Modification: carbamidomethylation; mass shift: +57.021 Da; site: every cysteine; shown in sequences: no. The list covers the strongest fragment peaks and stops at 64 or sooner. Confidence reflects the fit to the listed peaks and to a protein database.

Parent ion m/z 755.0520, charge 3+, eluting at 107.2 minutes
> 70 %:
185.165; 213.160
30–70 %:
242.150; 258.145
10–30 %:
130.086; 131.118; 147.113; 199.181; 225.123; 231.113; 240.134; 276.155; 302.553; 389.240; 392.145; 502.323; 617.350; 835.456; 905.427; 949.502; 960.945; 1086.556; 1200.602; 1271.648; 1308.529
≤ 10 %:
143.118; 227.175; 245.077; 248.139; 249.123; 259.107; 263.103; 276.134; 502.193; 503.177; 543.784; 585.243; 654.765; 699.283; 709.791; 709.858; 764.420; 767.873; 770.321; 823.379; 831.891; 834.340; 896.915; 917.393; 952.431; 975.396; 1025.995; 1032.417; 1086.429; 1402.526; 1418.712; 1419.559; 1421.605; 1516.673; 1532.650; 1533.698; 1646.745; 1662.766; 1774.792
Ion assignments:
y1	147.113
y2	276.155
y3	389.240
y4	502.323
y5	617.350
y6	764.420
y7	835.456
y8	949.502
y9	1086.556
y9++	543.784
y10	1200.602
y11	1271.648
y12	1418.712
y12++	709.858
y14	1662.766
y14++	831.891
y15++	905.427
y17++	1025.995
b2	213.160
y1-NH3	130.086
y2-H2O	258.145
y14-NH3++	823.379
y15-NH3++	896.915
y16-NH3++	960.945
a2	185.165
internal LI-CO	199.181
internal LI	227.175
internal IQ	242.150
internal ED	245.077
internal QF-CO	248.139
internal DF	263.103
internal QF	276.134
internal FED	392.145
Candidate: VLIQFEDFANHNAFDLLEK
Match confidence: confident, 98%
Close rivals: none in contention
Molecular formula: C105H155N25O31; Theoretical neutral mass: 2262.1321 Da; Error: +0.9 ppm; Matched intensity: 74%; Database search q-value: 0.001; Observed mass: 2262.134 Da; Order not shown by the fragments: V1-L2, I3-Q4, E6-D7

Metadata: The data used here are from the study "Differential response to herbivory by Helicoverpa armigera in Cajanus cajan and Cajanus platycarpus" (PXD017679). The specimen is from Cajanus cajan. Cleaved with trypsin. Analysis was carried out on Q Exactive HF.